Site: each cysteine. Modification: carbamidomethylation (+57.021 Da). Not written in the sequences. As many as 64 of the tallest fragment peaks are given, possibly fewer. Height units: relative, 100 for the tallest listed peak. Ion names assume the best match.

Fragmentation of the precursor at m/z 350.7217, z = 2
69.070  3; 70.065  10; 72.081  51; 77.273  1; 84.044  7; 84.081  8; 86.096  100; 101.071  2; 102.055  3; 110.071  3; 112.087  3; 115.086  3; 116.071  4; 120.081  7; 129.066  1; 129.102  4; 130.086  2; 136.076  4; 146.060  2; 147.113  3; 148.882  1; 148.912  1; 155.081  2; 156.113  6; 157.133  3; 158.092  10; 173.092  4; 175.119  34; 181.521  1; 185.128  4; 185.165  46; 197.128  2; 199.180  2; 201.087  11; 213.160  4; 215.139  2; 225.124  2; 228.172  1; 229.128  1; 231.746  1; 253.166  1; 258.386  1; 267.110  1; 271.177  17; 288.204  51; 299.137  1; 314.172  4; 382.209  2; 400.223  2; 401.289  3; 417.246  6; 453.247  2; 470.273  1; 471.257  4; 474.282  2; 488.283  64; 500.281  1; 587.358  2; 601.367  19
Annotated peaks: 147.11 is y1 +K | 488.28 is y5 | 601.37 is y6 +L | 213.16 is b2 +VL | 129.10 is y1-18 | 130.09 is y1-17 | 471.26 is y5-17 | 185.17 is a2 | 72.08 is immonium V | 84.08 is immonium K-17 | 86.10 is immonium L/I
Ranked matches: {"VLGNIGK": "70%", "other": "30%"}
Neutral mass: 699.429 Da

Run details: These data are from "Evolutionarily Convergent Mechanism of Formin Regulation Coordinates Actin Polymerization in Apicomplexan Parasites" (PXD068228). Species of origin: Toxoplasma gondii ME49. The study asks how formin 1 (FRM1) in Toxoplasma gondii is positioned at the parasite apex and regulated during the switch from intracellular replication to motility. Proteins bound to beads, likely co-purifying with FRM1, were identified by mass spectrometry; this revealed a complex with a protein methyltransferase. Sample conditions: strain: ME49; extract: in-gel tryptic digest. The enzyme used for digestion was trypsin. Note that the instrument was Orbitrap Eclipse.